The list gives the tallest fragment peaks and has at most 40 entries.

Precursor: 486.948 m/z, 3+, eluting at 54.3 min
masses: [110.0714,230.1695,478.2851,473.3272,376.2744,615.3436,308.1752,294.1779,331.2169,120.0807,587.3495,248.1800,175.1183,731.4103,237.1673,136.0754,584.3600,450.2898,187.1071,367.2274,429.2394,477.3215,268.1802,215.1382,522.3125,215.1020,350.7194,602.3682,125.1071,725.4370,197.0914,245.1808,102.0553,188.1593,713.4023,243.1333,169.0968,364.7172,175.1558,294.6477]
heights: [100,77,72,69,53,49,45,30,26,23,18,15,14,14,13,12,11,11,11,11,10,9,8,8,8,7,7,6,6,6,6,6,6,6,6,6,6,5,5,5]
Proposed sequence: [TMT6plex]-TFHIEEPK[TMT6plex] (99%)
PTMs: a TMT 6/10/11-plex tag on the N-terminus and a TMT 6/10/11-plex tag on K8
Molecular formula: C62[13C]8H109N13[15N]2O18
Calculated mass: 1457.8284 Da
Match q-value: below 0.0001
Organism: Mus musculus
Observed mass: 1457.822 Da
Peak assignments: 376.2744 is y1 | 473.3272 is y2 | 237.1673 is y2++ | 602.3682 is y3 | 731.4103 is y4 | 331.2169 is b1 | 478.2851 is b2 | 615.3436 is b3 | 308.1752 is b3++ | 364.7172 is b4++ | 429.2394 is b5++ | 584.3600 is y3-H2O | 713.4023 is y4-H2O | 450.2898 is a2 | 587.3495 is a3 | 215.1382 is internal-IE-CO | 243.1333 is internal-IE | 102.0553 is imm. E | 110.0714 is imm. H | 120.0807 is imm. F | 230.1695 is tag ion

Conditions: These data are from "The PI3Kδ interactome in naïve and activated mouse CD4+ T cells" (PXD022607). Material from Mus musculus was analysed. Sample conditions: material: CD4+ T cell blasts; extract: streptavidin affinity purification; mixed: p110δ-AviTag vs control pull-down, unstimulated vs TCR-stimulated. Digested with trypsin. The instrument was Q Exactive Plus, and the fragmentation method was HCD.